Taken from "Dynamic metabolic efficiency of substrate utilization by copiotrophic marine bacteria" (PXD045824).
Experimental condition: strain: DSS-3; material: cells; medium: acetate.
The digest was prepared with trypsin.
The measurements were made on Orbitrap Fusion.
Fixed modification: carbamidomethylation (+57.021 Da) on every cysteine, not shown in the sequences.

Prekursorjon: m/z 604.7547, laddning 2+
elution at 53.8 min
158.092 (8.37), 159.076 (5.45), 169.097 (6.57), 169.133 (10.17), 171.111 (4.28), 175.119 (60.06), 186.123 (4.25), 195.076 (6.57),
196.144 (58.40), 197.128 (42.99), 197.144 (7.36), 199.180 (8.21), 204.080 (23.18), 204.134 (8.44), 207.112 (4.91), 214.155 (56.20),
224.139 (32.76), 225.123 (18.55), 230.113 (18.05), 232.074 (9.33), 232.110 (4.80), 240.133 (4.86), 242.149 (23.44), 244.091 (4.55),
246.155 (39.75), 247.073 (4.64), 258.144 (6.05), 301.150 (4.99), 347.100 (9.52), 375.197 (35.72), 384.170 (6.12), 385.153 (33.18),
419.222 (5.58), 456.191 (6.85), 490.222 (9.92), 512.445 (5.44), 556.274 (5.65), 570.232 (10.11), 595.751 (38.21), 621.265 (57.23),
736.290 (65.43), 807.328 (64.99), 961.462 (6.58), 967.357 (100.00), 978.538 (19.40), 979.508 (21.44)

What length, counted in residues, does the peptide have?
Residue count: 10.

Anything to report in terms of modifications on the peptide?
No, none to report.

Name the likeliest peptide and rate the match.
QLCADMDEAR
Probability correct: 99%

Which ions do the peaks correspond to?
175.12 y1, 246.16 y2, 375.20 y3, 490.22 y4, 621.27 y5, 736.29 y6, 807.33 y7, 967.36 y8, 242.15 b2, 158.09 y1-NH3, 224.14 b2-H2O, 225.12 b2-NH3, 384.17 b3-H2O, 385.15 b3-NH3, 456.19 b4-NH3, 570.23 b5-H2O, 214.16 a2, 595.75 parent-H2O++, 204.08 internal CA-CO, 232.07 internal CA, 247.07 internal DM, 347.10 internal CAD

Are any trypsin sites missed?
Zero missed sites.

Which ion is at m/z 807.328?
m/z 807.328 is assigned as y7, that is, the last 7 residues (ADMDEAR), charge 1+.

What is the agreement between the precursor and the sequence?
Theoretical m/z 604.7554; mass error -1.1 ppm.

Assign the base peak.
m/z: 967.357 | Ion: y8 | Description: the last 8 residues (CADMDEAR), charge 1+